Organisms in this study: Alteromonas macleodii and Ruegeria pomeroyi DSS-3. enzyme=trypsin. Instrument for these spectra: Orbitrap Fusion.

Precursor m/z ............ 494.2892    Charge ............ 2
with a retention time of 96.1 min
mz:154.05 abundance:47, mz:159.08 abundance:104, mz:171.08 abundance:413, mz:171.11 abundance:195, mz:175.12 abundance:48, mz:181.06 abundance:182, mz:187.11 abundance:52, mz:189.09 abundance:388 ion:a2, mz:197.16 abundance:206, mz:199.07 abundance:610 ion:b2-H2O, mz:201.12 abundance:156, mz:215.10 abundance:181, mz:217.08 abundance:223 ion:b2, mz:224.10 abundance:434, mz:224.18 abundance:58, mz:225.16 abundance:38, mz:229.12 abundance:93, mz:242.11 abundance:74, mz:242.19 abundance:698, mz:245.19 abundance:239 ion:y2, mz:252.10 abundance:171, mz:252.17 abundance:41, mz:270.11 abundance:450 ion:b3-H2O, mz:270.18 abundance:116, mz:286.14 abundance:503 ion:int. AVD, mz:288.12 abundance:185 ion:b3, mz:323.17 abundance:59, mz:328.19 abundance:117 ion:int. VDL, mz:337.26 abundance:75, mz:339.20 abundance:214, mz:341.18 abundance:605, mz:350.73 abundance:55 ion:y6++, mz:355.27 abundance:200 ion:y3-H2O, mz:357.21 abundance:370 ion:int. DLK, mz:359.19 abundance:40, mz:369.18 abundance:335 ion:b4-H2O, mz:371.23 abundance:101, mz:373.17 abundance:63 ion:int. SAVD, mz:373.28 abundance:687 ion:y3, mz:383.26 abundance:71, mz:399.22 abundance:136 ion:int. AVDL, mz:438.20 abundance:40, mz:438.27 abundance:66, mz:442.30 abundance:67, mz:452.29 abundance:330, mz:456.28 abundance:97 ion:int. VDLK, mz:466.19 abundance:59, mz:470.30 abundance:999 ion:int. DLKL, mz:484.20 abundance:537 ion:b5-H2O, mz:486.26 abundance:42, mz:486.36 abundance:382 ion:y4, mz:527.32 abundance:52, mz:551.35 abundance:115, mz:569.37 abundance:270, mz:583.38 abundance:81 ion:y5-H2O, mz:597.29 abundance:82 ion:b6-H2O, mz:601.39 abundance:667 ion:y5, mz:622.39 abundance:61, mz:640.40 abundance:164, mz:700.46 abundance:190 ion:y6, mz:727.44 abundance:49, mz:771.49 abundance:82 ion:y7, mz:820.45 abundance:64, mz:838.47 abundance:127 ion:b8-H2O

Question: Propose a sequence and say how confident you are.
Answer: ESAVDLKLL [secure]

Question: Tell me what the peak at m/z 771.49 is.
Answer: m/z 771.49 represents y7, namely the last 7 residues (AVDLKLL), charge 1+.

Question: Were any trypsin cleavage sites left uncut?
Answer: Yes, 1; the enzyme did not cut after K7.

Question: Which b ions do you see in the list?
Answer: b2 and b3.

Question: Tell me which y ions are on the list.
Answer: y2, y3, y4, y5, y6 and y7.